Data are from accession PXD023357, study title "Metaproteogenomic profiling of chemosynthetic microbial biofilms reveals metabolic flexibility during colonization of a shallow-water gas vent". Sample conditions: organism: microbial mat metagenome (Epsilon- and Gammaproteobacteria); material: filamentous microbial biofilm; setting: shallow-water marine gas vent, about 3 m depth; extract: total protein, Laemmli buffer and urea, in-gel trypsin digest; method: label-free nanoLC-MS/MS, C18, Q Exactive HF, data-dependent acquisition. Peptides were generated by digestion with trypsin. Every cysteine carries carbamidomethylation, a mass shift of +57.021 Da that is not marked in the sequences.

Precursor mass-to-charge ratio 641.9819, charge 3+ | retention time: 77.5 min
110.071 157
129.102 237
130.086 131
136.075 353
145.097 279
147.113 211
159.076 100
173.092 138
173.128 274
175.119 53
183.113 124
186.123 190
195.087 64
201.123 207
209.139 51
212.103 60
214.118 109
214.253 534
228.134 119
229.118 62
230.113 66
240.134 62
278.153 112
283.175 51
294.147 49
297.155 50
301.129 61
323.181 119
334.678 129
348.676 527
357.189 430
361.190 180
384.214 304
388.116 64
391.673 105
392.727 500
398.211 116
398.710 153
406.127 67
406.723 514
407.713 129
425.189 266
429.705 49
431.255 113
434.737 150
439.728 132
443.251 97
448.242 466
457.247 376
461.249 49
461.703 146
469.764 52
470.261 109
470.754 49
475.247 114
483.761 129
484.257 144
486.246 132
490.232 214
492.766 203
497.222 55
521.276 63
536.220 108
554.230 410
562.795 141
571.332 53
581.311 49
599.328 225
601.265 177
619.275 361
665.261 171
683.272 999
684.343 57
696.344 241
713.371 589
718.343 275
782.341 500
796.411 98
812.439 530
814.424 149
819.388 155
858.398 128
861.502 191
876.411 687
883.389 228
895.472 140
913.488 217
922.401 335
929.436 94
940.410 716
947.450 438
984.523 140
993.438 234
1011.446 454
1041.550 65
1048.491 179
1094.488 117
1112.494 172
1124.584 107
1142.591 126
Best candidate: KGHYLNVTAGTVEEMM[Oxidation]K 0.55 / KGHYLNVTAGTVEEM[Oxidation]MK 0.45
Peak annotations for the first candidate:
ion	m/z
immonium H	110.07
y1-H2O	129.10
y1-NH3	130.09
immonium Y	136.08
int(TA-CO)	145.10
y1	147.11
int(GT)	159.08
int(TA)	173.09
int(VT-CO)	173.13
int(VT-H2O)	183.11
b2	186.12
int(GH)	195.09
int(VT)	201.12
int(TAG-H2O)	212.10
int(NV)	214.12
int(LN)	228.13
int(VE)	229.12
int(TAG)	230.11
y2	294.15
int(HY)	301.13
b3	323.18
b6-NH3(2+)	348.68
b6(2+)	357.19
y3-CH4SO	361.19
y6(2+)	391.67
b7-NH3(2+)	398.21
b7(2+)	406.72
y3	425.19
b8-H2O(2+)	448.24
b8(2+)	457.25
y8-H2O(2+)	461.70
b9-H2O(2+)	483.76
b9-NH3(2+)	484.26
b4	486.25
y4-CH4SO	490.23
b9(2+)	492.77
y9-H2O(2+)	497.22
b10(2+)	521.28
y4-H2O	536.22
y4	554.23
b11-H2O(2+)	562.80
a5	571.33
b5	599.33
y5-CH4SO	619.28
y5-H2O	665.26
y5	683.27
b6-NH3	696.34
b6	713.37
y6-CH4SO	718.34
y6	782.34
b7	812.44
y7-CH4SO	819.39
y8-CH4SO	876.41
y7	883.39
b8-H2O	895.47
b8	913.49
y8-H2O	922.40
y8	940.41
y9-CH4SO	947.45
b9	984.52
y9-H2O	993.44
y9	1011.45
b10	1041.55
y10-CH4SO	1048.49
y10-H2O	1094.49
y10	1112.49
b11-H2O	1124.58
b11	1142.59